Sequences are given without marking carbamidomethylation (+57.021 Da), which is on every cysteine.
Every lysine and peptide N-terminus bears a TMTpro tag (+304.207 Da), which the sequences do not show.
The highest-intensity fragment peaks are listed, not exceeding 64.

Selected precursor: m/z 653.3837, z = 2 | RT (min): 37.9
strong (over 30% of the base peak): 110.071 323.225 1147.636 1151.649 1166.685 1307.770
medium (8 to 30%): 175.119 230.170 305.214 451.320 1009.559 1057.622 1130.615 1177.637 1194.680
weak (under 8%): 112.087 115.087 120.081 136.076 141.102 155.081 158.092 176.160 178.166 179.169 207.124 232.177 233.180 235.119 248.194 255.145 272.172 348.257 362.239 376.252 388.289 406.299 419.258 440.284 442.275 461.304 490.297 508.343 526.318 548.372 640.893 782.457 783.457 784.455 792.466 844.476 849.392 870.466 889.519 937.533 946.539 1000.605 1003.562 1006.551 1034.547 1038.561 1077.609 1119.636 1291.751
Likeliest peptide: GGPPPAPGVPR - very likely, 90%
Molecular formula: C53[13C]7H97N15[15N]2O15
Backbone bonds with an ion: 4 of 10
Species: Rattus norvegicus
Neutral mass: 1304.753 Da
Ions assigned:
ion	m/z
y1	175.119
y2	272.172
b1	362.239
b2	419.258
y1-NH3	158.092
y2-NH3	255.145
Imm-R-NH3	112.087
tag ion	305.214

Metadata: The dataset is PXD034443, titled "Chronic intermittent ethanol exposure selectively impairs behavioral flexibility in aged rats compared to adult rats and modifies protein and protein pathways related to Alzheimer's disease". The sample comes from Rattus norvegicus. Recorded for this sample: material: hippocampus; time: aged (70 weeks old at start); tmt mix: ethanol gavage and water gavage rats; fraction: 23. Protease: trypsin. The mass spectrometer was Q Exactive HF.